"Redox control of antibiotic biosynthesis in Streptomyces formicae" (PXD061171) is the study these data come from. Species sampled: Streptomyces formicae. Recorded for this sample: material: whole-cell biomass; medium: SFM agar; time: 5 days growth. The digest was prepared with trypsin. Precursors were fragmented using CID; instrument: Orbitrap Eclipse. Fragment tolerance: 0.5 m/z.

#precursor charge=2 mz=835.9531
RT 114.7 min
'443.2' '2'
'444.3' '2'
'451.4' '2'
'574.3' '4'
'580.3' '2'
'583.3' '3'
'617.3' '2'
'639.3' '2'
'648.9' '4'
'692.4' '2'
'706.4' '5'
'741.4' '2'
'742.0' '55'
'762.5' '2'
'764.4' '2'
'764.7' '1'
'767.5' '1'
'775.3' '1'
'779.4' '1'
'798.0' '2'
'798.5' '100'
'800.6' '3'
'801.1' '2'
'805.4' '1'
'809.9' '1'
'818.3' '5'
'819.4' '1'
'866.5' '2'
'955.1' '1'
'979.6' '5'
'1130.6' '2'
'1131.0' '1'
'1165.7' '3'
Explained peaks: {"692.4": "y_7+", "866.5": "b_5+", "979.6": "b_6+", "1165.7": "b_8+"}
Interpretation: (tmtpro)-LDAYVISVMDALG
Chance of being right: 90%
Alternatives: none found
PTMs: a TMTpro tag on the N-terminus; Elemental formula: C69[13C]7H124N14[15N]2O23S; Bonds covered: 3 of 12; Species: Streptomyces formicae; Observed mass: 1669.892 Da; Residues the ladder does not order: L1-V5, S7-V8, M9-G13